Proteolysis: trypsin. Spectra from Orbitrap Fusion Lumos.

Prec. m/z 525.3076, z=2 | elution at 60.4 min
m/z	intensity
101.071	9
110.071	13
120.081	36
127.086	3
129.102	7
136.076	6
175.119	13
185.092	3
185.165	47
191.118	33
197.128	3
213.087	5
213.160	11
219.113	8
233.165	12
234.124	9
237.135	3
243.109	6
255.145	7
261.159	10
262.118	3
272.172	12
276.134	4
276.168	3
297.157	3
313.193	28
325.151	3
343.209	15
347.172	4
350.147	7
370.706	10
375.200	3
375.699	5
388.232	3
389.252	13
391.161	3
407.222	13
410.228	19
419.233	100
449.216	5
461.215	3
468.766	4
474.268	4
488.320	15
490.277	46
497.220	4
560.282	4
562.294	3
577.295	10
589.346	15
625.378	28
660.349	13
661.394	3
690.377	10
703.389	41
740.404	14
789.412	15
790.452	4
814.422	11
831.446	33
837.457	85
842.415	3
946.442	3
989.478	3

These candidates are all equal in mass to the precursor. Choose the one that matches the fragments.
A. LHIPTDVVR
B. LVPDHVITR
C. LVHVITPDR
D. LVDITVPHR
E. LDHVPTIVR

LVPDHVITR, listed as B.

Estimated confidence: 99%
Peak labels: 175.119: y1, 276.168: y2, 389.252: y3, 488.320: y4, 625.378: y5, 313.193: y5²⁺, 740.404: y6, 370.706: y6²⁺, 837.457: y7, 419.233: y7²⁺, 468.766: y8²⁺, 213.160: b2, 562.294: b5, 410.228: y7-H2O²⁺, 185.165: a2, 185.092: internal PD-CO, 197.128: internal VP, 213.087: internal PD, 237.135: internal HV, 350.147: internal PDH, 449.216: internal VPDH, 110.071: immonium H